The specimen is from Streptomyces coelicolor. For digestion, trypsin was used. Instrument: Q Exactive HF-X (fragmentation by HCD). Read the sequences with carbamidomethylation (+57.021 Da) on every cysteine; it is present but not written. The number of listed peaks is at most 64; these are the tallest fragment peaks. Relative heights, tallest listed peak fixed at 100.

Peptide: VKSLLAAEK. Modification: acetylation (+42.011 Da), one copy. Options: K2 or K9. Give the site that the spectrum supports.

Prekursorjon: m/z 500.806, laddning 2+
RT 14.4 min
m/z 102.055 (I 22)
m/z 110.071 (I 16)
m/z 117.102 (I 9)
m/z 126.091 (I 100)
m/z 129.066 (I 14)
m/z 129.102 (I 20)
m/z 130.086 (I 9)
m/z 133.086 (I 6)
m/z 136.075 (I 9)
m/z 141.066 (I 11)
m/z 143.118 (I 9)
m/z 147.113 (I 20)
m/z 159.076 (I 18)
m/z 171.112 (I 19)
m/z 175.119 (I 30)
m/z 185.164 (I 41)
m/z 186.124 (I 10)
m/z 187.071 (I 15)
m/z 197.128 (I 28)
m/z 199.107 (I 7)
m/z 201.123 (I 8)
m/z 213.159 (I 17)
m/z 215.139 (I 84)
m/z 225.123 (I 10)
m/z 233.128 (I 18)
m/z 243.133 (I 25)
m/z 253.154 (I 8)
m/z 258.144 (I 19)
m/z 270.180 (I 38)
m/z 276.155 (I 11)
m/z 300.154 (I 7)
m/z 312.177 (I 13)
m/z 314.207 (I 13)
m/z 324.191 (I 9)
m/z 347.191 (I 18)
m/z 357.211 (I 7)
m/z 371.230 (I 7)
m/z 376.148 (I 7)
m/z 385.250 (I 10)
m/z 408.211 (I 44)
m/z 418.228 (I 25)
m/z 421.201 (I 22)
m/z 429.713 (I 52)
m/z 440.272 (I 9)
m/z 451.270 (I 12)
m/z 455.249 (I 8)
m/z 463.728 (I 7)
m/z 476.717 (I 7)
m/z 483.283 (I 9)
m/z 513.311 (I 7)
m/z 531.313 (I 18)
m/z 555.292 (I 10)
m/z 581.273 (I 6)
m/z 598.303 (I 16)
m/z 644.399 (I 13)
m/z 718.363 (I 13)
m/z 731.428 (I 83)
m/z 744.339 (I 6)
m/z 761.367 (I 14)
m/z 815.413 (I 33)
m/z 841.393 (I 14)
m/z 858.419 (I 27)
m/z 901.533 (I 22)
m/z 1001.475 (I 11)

The site turns out to be K2: VK[Acetyl]SLLAAEK. For b2 at 270.180, y4 at 418.228 and y7 at 731.428, K2 gives a match and placement on K9 gives none.

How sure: 0.99
Peak assignments:
* 102.06 = immonium E
* 126.09 = immonium K(ac)-17
* 129.10 = y1-18
* 130.09 = y1-17
* 143.12 = immonium K(ac)
* 147.11 = y1
* 253.15 = b2-17
* 258.14 = y2-18
* 270.18 = b2
* 276.16 = y2
* 314.21 = int SLL
* 347.19 = y3
* 357.21 = b3
* 371.23 = int K[Acetyl]SL
* 418.23 = y4
* 451.27 = y8^2
* 531.31 = y5
* 644.40 = y6
* 731.43 = y7
* 901.53 = y8